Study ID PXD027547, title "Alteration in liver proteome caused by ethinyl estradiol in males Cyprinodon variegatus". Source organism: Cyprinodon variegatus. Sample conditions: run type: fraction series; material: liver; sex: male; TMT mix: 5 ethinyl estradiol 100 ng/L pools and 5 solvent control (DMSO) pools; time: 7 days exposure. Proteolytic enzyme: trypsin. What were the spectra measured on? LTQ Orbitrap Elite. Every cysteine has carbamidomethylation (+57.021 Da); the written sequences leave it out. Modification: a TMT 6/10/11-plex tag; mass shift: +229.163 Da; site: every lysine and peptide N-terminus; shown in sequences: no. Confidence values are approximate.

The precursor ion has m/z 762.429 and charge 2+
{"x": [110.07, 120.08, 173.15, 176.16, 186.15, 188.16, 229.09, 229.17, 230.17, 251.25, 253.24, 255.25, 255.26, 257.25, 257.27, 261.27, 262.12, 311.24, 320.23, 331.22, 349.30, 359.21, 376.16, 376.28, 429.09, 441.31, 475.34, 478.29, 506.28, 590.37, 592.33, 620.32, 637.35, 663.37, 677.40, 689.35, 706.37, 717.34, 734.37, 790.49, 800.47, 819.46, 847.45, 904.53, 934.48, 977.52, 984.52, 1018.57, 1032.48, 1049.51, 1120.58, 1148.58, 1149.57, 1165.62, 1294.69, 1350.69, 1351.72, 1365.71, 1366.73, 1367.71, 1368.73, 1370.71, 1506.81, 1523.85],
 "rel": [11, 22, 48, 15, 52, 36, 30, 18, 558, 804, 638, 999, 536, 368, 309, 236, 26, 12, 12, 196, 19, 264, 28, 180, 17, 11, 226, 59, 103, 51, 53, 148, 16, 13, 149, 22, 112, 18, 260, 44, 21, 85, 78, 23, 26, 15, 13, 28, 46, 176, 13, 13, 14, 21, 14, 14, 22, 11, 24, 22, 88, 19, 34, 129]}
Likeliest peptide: EFNNISDVK [confident, 99%]
Mods: only the fixed ones | Molecular formula: C62[13C]8H112N14[15N]2O21 | Calculated mass: 1522.8397 Da | Matched intensity: 40% | Bond coverage: 8 of 8 | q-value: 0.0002 | Protein: inorganic diphosphatase (A0A3Q2E7E2) | Location: 202-210 | Taxon: Cyprinodon variegatus | Residues whose order the peaks leave open: none
Peaks accounted for: 120.08 F immonium; 230.17 cleaved tag; 331.22 a1; 359.21 b1; 376.16 FNN internal; 376.28 y1; 475.34 y2; 478.29 a2; 506.28 b2; 590.37 y3; 592.33 a3; 620.32 b3; 677.40 y4; 706.37 a4; 717.34 b4-NH3; 734.37 b4; 790.49 y5; 819.46 a5; 847.45 b5; 904.53 y6; 934.48 b6; 1018.57 y7; 1032.48 b7-NH3; 1049.51 b7; 1120.58 a8; 1148.58 b8; 1523.85 precursor